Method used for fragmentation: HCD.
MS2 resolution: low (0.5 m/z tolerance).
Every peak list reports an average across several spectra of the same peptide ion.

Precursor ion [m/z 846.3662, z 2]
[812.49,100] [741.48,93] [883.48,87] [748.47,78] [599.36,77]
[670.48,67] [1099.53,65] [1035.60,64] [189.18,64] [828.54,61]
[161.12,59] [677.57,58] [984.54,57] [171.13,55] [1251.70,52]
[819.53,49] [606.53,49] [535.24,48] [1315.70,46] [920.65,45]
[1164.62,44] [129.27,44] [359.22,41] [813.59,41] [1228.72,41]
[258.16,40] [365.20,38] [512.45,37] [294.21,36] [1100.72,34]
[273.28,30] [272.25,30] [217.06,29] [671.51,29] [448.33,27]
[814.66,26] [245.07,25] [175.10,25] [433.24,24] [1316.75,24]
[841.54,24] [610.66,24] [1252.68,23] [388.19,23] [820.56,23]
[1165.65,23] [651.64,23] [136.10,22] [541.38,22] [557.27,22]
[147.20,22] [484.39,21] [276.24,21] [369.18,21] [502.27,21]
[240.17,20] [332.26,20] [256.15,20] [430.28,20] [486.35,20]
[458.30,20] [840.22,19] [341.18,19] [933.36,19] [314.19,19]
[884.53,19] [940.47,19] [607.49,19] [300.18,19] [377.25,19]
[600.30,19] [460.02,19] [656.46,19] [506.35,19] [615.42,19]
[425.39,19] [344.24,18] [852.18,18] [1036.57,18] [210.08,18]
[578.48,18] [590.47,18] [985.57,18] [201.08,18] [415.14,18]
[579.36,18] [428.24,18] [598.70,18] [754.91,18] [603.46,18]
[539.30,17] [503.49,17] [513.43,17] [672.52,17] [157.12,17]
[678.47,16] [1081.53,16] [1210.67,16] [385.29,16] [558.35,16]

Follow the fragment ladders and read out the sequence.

At charge 2+, a precursor m/z of 846.3662 gives a neutral mass of 1690.718 Da.

Reading the y ions from the C-terminus, with water plus a proton (19.018) as the start:
y1 147.20: +128.18 = K/Q
y2 294.21: +147.01 = F
y3 365.20: +70.99 = A
y4 512.45: +147.25 = a gap consistent with F, or M(+15.99)
y5 599.36: +86.91 = S
y6 670.48: +71.12 = A
y7 741.48: +71.00 = A
y8 812.49: +71.01 = A
y9 883.48: +70.99 = A
y10 984.54: +101.06 = T
y11 1099.53: +114.99 = D
y12 1228.72: +129.19 = E
y13 1315.70: +86.98 = S
Last y ion to whole peptide (MH+): 376.03 = unidentified residues

b series | from N-terminus | start H+ (1.007):
b2 189.18: +188.17 = a mass that would fit G + M, or S + T
b3 276.24: +87.06 = S
b4 377.25: +101.01 = T

Combined: [gap 188.17]STSEDTAAAAS[gap 147.25]AF(K/Q). These steps give only the mass of each gap.

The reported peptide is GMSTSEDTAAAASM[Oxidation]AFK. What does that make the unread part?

GM weighs 188.062, for the gap of 188.17.
M[Oxidation] weighs 147.035, for the gap of 147.25.
Its calculated mass is 1690.718 Da, and the precursor gives 1690.718.

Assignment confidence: 0.99
What each peak is:
- y1-H2O, 129.27
- y1, 147.20
- a2, 161.12
- b2-H2O, 171.13
- b2, 189.18
- b3-H2O, 258.16
- b3, 276.24
- y2, 294.21
- b4-H2O, 359.22
- y3, 365.20
- b4, 377.25
- y4, 512.45
- y4 M+1, 513.43
- y5, 599.36
- y5 M+1, 600.30
- y6, 670.48
- y6 M+1, 671.51
- y7, 741.48
- y8, 812.49
- y8 M+1, 813.59
- y9, 883.48
- y9 M+1, 884.53
- b10-H2O, 933.36
- y10, 984.54
- y10 M+1, 985.57
- y11, 1099.53
- y11 M+1, 1100.72
- y12-H2O, 1210.67
- y12, 1228.72
- y13, 1315.70
- y13 M+1, 1316.75